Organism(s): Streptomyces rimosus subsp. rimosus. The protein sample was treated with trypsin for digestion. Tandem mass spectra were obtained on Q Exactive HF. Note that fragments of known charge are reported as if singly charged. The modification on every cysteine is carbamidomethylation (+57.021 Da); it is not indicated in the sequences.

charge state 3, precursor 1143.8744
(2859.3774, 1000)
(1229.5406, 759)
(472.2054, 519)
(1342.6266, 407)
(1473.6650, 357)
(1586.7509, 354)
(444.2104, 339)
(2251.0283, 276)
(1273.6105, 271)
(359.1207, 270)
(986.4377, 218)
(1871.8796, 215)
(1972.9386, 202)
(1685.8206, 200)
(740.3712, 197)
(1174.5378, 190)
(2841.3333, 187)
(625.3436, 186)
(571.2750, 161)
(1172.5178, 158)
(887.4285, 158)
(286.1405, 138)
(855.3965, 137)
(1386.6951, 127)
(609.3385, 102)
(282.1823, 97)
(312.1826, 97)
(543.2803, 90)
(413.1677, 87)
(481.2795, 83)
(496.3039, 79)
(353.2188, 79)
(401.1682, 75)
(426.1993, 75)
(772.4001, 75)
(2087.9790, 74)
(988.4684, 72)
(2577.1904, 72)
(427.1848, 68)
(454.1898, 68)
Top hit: DADGLVPAIAQQYDTGEVLMLGWMDDEALHR (near certain, 99%)
Intensity explained: 84%
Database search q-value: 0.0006
Source protein: Phosphoribosyl-AMP cyclohydrolase (hisI, A0ABY3ZDQ1)
Residues: 21-51
Neutral mass: 3428.601 Da
Fragment ions:
mz,ion
312.18,y2
496.30,y4
625.34,y5
740.37,y6
855.40,y7
986.44,y8
1172.52,y9
1229.54,y10
1342.63,y11
1473.67,y12
1586.75,y13
1685.82,y14
1871.88,y16
1972.94,y17
2251.03,y19
2859.38,y25
359.12,b4
472.21,b5
571.28,b6
2841.33,y25-H2O
454.19,b5-H2O
444.21,a5
543.28,a6
282.18,internal PAI
286.14,internal DGL
353.22,internal PAIA
481.28,internal PAIAQ
609.34,internal PAIAQQ